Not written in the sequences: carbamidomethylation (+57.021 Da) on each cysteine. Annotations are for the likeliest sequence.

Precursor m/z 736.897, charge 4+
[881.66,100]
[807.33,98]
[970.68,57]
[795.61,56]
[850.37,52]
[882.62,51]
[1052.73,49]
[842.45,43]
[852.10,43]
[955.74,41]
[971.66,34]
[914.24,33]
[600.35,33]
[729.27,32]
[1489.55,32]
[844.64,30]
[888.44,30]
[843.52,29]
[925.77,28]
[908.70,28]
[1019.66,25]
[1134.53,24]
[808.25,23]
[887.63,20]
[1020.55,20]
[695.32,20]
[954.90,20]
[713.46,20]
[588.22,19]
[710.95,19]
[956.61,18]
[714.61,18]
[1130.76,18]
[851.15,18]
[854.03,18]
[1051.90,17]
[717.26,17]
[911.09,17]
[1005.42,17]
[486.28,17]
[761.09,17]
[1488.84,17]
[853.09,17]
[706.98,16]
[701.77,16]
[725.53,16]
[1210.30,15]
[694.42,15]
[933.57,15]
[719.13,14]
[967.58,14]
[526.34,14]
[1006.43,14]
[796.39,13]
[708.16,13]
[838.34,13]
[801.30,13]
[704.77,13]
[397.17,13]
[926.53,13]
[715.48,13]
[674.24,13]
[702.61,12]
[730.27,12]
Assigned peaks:
  397.17 b4
  486.28 y4
  526.34 b5
  600.35 y5
  694.42 b7
  695.32 y11++
  729.27 y6
  730.27 y6 13C
  795.61 y13++
  807.33 y21+++
  842.45 y7
  843.52 y7 13C
  850.37 y22+++
  852.10 y14++
  908.70 y15++
  914.24 b17++
  925.77 y24+++
  970.68 b18++
  1005.42 y8
  1006.43 y8 13C
  1051.90 b19++
  1210.30 y21++
Best candidate: GLLIEPAANSYLLAERDLYLENPEIK
Confidence: near certain, 99%
Modifications: none | Molecular formula: C134H214N32O42 | Calculated mass: 2943.5593 Da | Explained intensity: 42% | Cleavages seen: 14 of 25 | Source protein: Protein-glutamine gamma-glutamyltransferase 2 (Tgm2, P21981) | Species: Mus musculus | Measured neutral mass: 2943.559 Da | Residues whose order the peaks leave open: G1-L2, P6-A7, A8-Y11, A14-E15, R16-D17, P23-K26

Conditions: The material is from Mus musculus. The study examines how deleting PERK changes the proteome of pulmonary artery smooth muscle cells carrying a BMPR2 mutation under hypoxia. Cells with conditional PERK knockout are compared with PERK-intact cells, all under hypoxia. Recorded for this sample: material: pulmonary artery smooth muscle cells; treatment: hypoxia. The proteins had been digested by trypsin. The instrument was Orbitrap Fusion ETD. Fragments were measured at unit resolution, so match them within 0.5 m/z.